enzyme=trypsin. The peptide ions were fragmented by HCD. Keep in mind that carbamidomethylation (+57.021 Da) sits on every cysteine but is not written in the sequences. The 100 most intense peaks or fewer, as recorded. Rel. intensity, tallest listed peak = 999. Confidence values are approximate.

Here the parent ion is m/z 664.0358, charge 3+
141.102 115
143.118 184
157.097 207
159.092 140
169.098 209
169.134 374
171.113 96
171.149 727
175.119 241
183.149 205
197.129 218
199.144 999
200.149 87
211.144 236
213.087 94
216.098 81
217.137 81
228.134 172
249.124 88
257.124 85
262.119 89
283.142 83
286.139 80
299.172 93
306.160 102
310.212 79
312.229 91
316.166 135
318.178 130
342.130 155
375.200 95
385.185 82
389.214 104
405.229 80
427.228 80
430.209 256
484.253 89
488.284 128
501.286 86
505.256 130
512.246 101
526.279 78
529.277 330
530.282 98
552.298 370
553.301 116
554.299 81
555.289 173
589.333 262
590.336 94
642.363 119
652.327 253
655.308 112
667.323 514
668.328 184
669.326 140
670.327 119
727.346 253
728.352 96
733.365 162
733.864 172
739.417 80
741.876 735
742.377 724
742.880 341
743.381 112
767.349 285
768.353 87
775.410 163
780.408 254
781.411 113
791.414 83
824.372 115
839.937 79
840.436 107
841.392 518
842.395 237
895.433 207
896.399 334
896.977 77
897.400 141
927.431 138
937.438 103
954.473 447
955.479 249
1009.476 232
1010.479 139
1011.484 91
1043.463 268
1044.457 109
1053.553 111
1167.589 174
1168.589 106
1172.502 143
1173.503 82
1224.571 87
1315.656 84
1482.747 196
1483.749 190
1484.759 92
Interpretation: VVLPVPAFNVINGGSHAGNK
Estimated probability: 99%
Mods: none
Formula: C90H144N26O25
Calculated mass: 1989.0796 Da
Error: +3.0 ppm
Cleavages seen: 12 of 19
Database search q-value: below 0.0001
Peak labels: a2 = 171.149, b2 = 199.144, b2 13C = 200.149, internal VLP = 310.212, b3 = 312.229, internal PAF = 316.166, y3 = 318.178, y4 = 389.214, internal PAFN = 430.209, y5 = 526.279, internal PAFNV = 529.277, internal PAFNV 13C = 530.282, internal PAFNVI = 642.363, y8 = 727.346, y8 13C = 728.352, y15-NH3++ = 733.365, y15-NH3++ 13C = 733.864, y15++ = 741.876, y15++ 13C = 742.377, y15++ 13C2 = 742.880, y15++ 13C3 = 743.381, y16++ = 791.414, y9-NH3 = 824.372, y17++ = 839.937, y17++ 13C = 840.436, y9 = 841.392, y9 13C = 842.395, y10 = 954.473, y10 13C = 955.479, y11 = 1053.553, y12 = 1167.589, y12 13C = 1168.589, y15 = 1482.747, y15 13C = 1483.749, y15 13C2 = 1484.759
Further peaks fit a co-eluting peptide: GVEFEDFCLGR, 2+, precursor 664.80. Ions: b2 = 157.097, y1 = 175.119, b3 = 286.139, y4 = 505.256, y5 = 652.327, y6 = 767.349, y7 = 896.399, y8 = 1043.463, y9 = 1172.502